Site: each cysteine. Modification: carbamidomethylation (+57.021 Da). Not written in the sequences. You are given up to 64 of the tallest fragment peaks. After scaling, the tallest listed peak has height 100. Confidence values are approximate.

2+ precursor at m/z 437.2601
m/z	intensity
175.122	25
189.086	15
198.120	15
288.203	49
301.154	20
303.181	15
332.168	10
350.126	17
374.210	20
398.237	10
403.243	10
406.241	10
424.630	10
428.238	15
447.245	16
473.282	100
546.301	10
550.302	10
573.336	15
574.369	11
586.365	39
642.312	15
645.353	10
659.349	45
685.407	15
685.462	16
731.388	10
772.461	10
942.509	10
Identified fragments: y1 (175.122); y3 (303.181); y4 (374.210); y5 (473.282); y6 (586.365); y7 (685.462); y8 (772.461); b2 (189.086)
What it could be:
- TSVIVAGAR | high
Chemical formula: C37H68N12O12; Calculated monoisotopic mass: 872.5080 Da; Precursor error: -2.7 ppm; Share of listed intensity explained: 42%; Bonds covered: 7 of 8; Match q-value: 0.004; Measured neutral mass: 872.506 Da; Specificity: one end was not made by the enzyme; Stretches of unproven order: G7-A8

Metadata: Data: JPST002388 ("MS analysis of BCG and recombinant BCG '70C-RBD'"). The study checks expression of a recombinant fusion protein (MPB70 C-terminal region with the SARS-CoV-2 spike receptor-binding domain) in Mycobacterium bovis BCG. Culture filtrate and cell lysate of parental BCG and recombinant BCG 70C-RBD were separated by SDS-PAGE, and bands near 40 and 60 kDa were analysed by LC-MS/MS. Recorded for this sample: organism: Mycobacterium bovis BCG; medium: Sauton medium; extract: SDS-PAGE gel band, in-gel trypsin digest. Digestion: trypsin. The instrument was TripleTOF 5600.